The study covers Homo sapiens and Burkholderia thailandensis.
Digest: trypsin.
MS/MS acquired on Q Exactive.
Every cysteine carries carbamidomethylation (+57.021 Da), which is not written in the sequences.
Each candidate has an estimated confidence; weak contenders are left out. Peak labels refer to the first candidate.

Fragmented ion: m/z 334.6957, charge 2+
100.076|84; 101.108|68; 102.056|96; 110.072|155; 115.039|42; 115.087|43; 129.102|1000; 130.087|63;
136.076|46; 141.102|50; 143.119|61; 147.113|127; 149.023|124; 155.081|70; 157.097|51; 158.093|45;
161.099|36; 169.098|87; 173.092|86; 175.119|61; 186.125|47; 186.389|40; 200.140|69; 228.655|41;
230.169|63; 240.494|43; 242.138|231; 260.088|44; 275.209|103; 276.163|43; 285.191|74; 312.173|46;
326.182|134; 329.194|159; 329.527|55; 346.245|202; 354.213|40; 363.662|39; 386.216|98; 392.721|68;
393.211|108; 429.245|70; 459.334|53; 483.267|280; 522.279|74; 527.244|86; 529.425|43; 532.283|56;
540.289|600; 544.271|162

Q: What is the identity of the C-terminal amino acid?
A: R = arginine.

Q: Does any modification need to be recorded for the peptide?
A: No, none to report.

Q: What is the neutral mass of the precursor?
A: First m/z − 1.00728, then × 2: 667.377 Da.

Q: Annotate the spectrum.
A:
- y_1 +R, 175.12
- y_3 +PG, 329.19
- y_5 +GP, 483.27
- y_5^2+, 242.14
- y_6 +G, 540.29
- b_2 +KG, 186.13
- y_1-NH3, 158.09
- b_2-NH3, 169.10
- a_1, 101.11
- precursor-NH3^2+, 326.18

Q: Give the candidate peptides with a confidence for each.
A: KGGPPGR (probable)

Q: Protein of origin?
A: Uncharacterized protein C6orf118 (C6orf118, Q5T5N4, Homo sapiens), residues 160 to 166.